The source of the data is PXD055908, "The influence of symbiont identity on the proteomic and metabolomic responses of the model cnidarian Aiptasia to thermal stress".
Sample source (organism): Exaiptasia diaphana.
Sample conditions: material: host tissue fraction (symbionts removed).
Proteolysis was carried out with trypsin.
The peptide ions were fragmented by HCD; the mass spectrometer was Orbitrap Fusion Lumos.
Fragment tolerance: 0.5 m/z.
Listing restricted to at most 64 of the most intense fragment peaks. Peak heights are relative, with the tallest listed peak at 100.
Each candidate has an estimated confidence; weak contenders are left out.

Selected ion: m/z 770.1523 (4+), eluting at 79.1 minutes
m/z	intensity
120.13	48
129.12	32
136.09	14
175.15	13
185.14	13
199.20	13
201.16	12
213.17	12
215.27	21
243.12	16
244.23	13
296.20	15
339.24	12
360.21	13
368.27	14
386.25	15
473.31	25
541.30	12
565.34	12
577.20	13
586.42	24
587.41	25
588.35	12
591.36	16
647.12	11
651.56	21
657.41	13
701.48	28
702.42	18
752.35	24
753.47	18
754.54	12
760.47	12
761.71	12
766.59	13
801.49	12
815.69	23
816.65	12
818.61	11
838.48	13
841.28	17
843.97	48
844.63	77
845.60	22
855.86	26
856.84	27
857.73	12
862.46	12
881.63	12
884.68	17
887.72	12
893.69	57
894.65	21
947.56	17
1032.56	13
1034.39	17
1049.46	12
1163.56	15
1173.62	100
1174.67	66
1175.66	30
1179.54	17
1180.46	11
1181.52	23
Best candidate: ELAAQPDIDGFLVGGASLKPEFVDIINAR, carrying a sodium ion in place of a proton (+21.982 Da) at an undetermined site, probable
Organism: Exaiptasia diaphana
Matched peaks:
120.13	48	F immonium
129.12	32	?
136.09	14	?
175.15	13	y1
185.14	13	?
199.20	13	?
201.16	12	?
213.17	12	?
215.27	21	?
243.12	16	b2
244.23	13	?
296.20	15	b3-18
339.24	12	?
360.21	13	y3
368.27	14	?
386.25	15	?
473.31	25	y4
541.30	12	?
565.34	12	?
577.20	13	?
586.42	24	y5
587.41	25	y10^2+
588.35	12	?
591.36	16	?
647.12	11	?
651.56	21	y11^2+
657.41	13	?
701.48	28	y6
702.42	18	?
752.35	24	?
753.47	18	?
754.54	12	?
760.47	12	?
761.71	12	?
766.59	13	?
801.49	12	?
815.69	23	y15^2+
816.65	12	?
818.61	11	?
838.48	13	b8
841.28	17	?
843.97	48	y16^2+
844.63	77	?
845.60	22	?
855.86	26	?
856.84	27	?
857.73	12	?
862.46	12	?
881.63	12	?
884.68	17	y17-18^2+
887.72	12	?
893.69	57	y17^2+
894.65	21	?
947.56	17	y8
1032.56	13	b10
1034.39	17	?
1049.46	12	?
1163.56	15	?
1173.62	100	y10
1174.67	66	y10 13C
1175.66	30	?
1179.54	17	b11
1180.46	11	b11 13C
1181.52	23	?